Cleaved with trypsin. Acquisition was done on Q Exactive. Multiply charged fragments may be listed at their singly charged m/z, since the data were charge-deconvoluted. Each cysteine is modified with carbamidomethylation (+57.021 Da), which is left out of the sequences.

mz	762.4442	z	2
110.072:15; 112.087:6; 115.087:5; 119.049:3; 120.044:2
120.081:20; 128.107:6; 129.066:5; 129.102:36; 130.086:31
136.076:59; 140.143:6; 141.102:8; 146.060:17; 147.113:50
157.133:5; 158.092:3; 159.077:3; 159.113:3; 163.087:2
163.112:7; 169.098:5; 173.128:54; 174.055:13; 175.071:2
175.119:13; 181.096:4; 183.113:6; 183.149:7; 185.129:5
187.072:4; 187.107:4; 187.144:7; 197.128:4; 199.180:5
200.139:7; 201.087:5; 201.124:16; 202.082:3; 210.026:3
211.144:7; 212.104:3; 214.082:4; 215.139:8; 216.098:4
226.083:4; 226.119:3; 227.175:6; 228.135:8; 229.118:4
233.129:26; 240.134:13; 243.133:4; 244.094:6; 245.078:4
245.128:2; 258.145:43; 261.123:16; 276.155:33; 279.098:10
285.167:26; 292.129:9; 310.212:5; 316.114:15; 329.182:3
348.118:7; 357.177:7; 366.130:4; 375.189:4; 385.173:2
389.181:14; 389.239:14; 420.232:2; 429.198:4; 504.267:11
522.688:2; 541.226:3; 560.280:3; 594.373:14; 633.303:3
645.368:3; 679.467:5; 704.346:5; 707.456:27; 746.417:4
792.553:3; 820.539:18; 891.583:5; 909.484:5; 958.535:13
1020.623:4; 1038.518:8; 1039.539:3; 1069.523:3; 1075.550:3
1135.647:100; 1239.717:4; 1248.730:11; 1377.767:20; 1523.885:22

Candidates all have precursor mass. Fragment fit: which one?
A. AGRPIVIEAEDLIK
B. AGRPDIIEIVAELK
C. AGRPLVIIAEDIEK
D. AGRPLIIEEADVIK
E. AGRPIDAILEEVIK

C

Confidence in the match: 99%
Interpreted peaks:
147.11 y(1)
276.16 y(2)
389.24 y(3)
504.27 y(4)
633.30 y(5)
704.35 y(6)
1239.72 y(11)
129.07 b(2)
285.17 b(3)
594.37 b(6)
707.46 b(7)
820.54 b(8)
891.58 b(9)
1020.62 b(10)
1135.65 b(11)
1248.73 b(12)
1377.77 b(13)
129.10 y(1)-H2O
130.09 y(1)-NH3
258.15 y(2)-H2O
1523.89 precursor
310.21 internal PLV
316.11 internal AED
429.20 internal IAED
112.09 imm. R-NH3